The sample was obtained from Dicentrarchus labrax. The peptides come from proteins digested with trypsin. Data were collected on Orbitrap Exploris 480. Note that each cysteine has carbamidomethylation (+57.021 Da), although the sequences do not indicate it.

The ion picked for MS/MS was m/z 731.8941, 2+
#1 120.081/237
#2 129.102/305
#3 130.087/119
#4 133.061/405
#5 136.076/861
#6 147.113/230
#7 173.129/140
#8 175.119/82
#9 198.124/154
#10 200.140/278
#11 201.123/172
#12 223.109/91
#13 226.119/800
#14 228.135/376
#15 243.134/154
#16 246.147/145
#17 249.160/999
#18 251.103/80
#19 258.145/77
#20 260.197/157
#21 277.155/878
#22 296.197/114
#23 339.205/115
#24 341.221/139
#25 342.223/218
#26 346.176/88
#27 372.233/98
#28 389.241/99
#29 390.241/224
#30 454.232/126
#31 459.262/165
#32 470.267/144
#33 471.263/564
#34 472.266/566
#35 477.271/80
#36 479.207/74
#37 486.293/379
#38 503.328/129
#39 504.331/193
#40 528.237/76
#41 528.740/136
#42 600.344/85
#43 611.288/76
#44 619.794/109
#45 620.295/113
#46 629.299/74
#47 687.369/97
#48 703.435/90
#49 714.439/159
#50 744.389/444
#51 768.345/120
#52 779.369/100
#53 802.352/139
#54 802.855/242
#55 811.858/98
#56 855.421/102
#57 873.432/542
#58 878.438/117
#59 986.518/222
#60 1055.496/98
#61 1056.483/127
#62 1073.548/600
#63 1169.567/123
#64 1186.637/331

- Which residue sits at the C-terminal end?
  Lysine (K)

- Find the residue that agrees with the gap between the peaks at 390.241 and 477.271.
  With a residue mass of 87.032, serine (S) matches the gap of 87.030.

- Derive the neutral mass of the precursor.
  It comes to 1461.774 Da, via (m/z − 1.00728) × 2.

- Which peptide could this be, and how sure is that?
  {"LYLSIEGSNPIEK": "99%"}

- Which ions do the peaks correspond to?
  a2 249.160
b2 277.155
immonium Y 136.076
y10 1073.548
y8 873.432
y7 744.389
y4 486.293
y11 1186.637
y1-H2O 129.102
y1 147.113
b3 390.241
y9 986.518
internal-LS 201.123
b4-H2O 459.262
internal-IE 243.134
internal-LS-CO 173.129
internal-NPIE 454.232
y1-NH3 130.087
y8-H2O 855.421
y3 389.241
b3-H2O 372.233
y6 687.369
b4 477.271
y2-H2O 258.145

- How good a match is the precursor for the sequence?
  Compared with the calculated m/z (731.8930), the error amounts to +1.5 ppm.

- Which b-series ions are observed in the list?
  b2, b3 and b4.

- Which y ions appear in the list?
  y1, y3, y4, y6, y7, y8, y9, y10 and y11.